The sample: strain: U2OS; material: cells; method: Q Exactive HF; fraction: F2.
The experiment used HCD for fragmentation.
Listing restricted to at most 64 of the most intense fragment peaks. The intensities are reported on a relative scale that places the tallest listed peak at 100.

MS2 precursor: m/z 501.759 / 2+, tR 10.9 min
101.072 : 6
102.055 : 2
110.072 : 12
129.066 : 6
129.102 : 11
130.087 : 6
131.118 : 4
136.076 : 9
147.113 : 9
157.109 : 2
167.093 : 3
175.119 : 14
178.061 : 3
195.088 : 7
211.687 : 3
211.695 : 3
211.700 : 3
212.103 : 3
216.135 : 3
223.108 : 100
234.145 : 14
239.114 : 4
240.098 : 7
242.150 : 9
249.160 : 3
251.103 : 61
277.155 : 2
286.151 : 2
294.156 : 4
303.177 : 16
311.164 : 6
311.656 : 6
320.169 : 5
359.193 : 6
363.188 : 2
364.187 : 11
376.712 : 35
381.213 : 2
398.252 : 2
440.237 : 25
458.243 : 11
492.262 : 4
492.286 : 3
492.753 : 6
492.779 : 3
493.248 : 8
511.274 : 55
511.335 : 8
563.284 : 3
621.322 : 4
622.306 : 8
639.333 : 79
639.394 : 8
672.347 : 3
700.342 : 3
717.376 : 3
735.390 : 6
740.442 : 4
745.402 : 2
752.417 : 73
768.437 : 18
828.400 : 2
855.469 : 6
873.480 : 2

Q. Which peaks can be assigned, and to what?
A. 101.07 is imm. Q; 110.07 is imm. H; 136.08 is imm. Y; 157.11 is y1-H2O; 175.12 is y1; 223.11 is a2; 242.15 is int LQ; 249.16 is int YL-CO; 251.10 is b2; 277.16 is int YL; 286.15 is y2-NH3; 303.18 is y2; 311.66 is y5-NH3^2; 320.17 is y5^2; 364.19 is b3; 376.71 is y6^2; 440.24 is y3; 458.24 is y7^2; 492.75 is prec-H2O^2; 493.25 is prec-NH3^2; 511.27 is y4; 563.28 is b5; 622.31 is y5-NH3; 639.33 is y5; 672.35 is a6; 700.34 is b6; 735.39 is y6-NH3; 752.42 is y6; 828.40 is b7

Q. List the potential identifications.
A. SYLQAHQR
Chance of being right: 0.99
Other possibilities: none close